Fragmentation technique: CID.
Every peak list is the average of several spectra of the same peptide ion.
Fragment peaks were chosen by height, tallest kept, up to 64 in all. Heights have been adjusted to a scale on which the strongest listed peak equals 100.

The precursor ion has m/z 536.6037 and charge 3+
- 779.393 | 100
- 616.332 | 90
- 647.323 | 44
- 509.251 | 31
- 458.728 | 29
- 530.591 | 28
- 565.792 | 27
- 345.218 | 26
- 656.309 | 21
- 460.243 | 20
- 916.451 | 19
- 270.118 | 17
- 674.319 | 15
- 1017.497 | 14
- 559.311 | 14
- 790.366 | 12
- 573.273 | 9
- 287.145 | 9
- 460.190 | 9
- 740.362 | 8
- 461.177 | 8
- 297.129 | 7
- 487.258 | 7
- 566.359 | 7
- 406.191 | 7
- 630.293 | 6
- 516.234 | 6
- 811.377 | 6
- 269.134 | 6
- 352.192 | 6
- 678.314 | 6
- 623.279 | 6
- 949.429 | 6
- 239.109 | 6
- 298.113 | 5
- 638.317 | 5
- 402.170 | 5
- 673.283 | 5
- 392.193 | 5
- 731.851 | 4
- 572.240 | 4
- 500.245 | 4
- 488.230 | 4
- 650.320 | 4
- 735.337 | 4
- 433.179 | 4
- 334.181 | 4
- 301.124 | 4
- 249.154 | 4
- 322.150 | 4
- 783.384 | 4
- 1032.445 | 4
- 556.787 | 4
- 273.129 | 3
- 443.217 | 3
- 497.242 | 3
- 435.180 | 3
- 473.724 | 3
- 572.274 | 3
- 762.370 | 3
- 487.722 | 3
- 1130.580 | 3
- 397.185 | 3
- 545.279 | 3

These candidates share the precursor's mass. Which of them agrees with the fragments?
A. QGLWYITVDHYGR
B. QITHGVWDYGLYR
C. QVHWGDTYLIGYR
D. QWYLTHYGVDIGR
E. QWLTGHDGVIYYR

Candidate D. b and y ion matches: 1 for A, 2 for B, 1 for C, 13 for D and 3 for E.

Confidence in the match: confident, 99%
Interpreted peaks: 239.109 internal-TH, 273.129 internal-HY-CO, 287.145 a(2)+, 297.129 b(2)-H2O+, 298.113 b(2)-NH3+, 301.124 internal-HY, 334.181 internal-LTH-H2O, 345.218 y(3)+, 352.192 internal-LTH, 402.170 internal-THY, 406.191 b(6)-H2O++, 435.180 internal-YGVD, 443.217 y(4)-NH3+, 458.728 y(8)++, 460.190 b(3)-H2O+, 460.243 y(4)+, 461.177 b(3)-NH3+, 487.722 b(7)-H2O++, 500.245 y(9)-H2O++, 509.251 y(9)++, 516.234 b(8)-H2O++, 530.591 precursor-H2O+++, 556.787 y(10)-H2O++, 559.311 y(5)+, 565.792 y(10)++, 573.273 b(4)-H2O+, 616.332 y(6)+, 623.279 b(10)-H2O++, 638.317 y(11)-H2O++, 647.323 y(11)++, 674.319 b(5)-H2O+, 731.851 y(12)-NH3++, 740.362 y(12)++, 762.370 y(7)-NH3+, 779.393 y(7)+, 811.377 b(6)-H2O+, 916.451 y(8)+, 1017.497 y(9)+, 1032.445 b(8)-NH3+, 1130.580 y(10)+